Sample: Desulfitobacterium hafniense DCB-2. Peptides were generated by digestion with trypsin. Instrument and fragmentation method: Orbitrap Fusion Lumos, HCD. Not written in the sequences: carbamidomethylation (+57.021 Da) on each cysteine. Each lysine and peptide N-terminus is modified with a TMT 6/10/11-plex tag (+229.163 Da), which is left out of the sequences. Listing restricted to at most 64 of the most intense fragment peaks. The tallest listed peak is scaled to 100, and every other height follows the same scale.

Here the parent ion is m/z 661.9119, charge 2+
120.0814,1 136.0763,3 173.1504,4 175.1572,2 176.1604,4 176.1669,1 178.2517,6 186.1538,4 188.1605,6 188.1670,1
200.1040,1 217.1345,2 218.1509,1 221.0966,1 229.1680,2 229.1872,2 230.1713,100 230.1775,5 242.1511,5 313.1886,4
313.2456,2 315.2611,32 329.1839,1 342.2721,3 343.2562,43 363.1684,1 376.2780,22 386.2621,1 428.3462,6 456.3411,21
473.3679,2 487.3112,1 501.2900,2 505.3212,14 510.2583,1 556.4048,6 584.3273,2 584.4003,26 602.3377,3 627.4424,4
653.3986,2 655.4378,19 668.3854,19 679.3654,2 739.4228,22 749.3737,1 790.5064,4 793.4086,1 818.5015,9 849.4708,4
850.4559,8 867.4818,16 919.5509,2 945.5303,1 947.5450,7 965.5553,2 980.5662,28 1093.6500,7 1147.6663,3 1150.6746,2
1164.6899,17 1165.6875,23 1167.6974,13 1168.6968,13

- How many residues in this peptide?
  Length: 7 residues.

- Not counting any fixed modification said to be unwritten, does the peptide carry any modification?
  No.

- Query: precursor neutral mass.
  It is 1321.809 Da, since (m/z − 1.00728) × 2 gives that value.

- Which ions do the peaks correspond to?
  - imm. Y, 136.0763
- internal QA, 200.1040
- intact tag, 230.1713
- internal IQ, 242.1511
- internal IQA, 313.1886
- a1, 315.2611
- b1, 343.2562
- internal QAY, 363.1684
- y1, 376.2780
- a2, 428.3462
- b2, 456.3411
- y2-H2O, 487.3112
- y2, 505.3212
- a3, 556.4048
- b3, 584.4003
- a4, 627.4424
- parent-NH3^2, 653.3986
- b4, 655.4378
- y3, 668.3854
- y4, 739.4228
- a5, 790.5064
- b5, 818.5015
- y5-H2O, 849.4708
- y5-NH3, 850.4559
- y5, 867.4818
- a6, 919.5509
- b6, 947.5450
- y6, 980.5662

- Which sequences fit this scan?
  IIQAYEK
P(correct): 99%

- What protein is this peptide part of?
  PhoH-like protein (Dhaf_4280, B8FUL5), residues 308 to 314.

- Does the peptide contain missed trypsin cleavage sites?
  None.

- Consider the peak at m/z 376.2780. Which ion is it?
  The peak at m/z 376.2780 is y1: the last residue (K), charge 1+.

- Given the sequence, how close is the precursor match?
  +6.1 ppm, based on a calculated m/z of 661.9078.